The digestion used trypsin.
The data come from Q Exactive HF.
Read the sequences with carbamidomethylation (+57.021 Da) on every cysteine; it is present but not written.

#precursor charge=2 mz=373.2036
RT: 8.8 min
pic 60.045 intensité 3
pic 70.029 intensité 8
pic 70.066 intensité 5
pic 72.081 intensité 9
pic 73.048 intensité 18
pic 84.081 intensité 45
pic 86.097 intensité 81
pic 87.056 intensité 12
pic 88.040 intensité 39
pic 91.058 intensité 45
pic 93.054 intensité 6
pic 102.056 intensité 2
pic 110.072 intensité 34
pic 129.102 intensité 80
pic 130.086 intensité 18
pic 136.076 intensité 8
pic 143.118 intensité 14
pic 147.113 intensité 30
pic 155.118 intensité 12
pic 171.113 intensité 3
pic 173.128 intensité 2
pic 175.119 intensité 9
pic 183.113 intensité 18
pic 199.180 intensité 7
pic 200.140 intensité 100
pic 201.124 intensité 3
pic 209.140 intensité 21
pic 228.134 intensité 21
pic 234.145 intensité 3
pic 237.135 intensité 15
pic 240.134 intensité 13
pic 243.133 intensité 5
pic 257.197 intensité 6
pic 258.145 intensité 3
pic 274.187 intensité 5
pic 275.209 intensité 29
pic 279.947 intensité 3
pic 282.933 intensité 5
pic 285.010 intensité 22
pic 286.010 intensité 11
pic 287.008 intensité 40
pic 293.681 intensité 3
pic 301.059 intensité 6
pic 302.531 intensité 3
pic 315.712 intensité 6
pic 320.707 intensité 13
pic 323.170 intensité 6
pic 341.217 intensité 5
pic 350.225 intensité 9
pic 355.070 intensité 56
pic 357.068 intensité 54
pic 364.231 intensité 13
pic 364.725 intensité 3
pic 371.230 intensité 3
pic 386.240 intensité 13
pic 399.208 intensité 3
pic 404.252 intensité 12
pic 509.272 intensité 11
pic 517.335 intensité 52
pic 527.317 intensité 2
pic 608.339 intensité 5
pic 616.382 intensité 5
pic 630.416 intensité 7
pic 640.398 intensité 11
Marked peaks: 147.113 is y1 +K, 234.145 is y2 +S, 509.272 is y5 +FGA, 608.339 is y6 +V, 237.135 is b2 +HV, 129.102 is y1-H2O, 130.086 is y1-NH3, 209.140 is a2, 60.045 is imm. S, 72.081 is imm. V, 84.081 is imm. K-NH3, 110.072 is imm. H
Assignment: HVFGASK [90%]
Mods: none
Calculated monoisotopic mass: 744.3919 Da
Precursor mass error: +1.0 ppm
Precursor neutral mass: 744.393 Da